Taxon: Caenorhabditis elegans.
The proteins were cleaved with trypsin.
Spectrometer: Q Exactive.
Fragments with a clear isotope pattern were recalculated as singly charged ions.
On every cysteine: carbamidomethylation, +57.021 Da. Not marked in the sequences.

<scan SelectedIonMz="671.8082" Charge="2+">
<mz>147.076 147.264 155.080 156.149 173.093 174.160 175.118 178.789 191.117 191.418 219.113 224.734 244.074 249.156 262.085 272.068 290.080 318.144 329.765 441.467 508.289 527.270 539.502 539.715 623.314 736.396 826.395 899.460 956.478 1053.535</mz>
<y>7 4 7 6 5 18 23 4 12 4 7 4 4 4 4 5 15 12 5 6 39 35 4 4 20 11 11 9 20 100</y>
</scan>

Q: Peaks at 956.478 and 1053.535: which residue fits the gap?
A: Measured gap 97.057 versus residue mass 97.053: a match to proline (P).

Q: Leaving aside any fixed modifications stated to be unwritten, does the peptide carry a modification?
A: No, none.

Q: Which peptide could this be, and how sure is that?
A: ECPGYIDGYLR (very high)

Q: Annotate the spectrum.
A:
mz,ion
175.12,y1
508.29,y4
623.31,y5
736.40,y6
899.46,y7
956.48,y8
1053.54,y9
527.27,y9++
290.08,b2
272.07,b2-H2O
262.09,a2
155.08,int(PG)
318.14,int(PGY)

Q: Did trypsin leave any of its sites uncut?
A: None.

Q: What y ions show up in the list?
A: y1, y4, y5, y6, y7, y8 and y9.

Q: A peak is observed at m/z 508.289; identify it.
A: What appears at m/z 508.289 is y4, namely the last 4 residues (GYLR), charge 1+.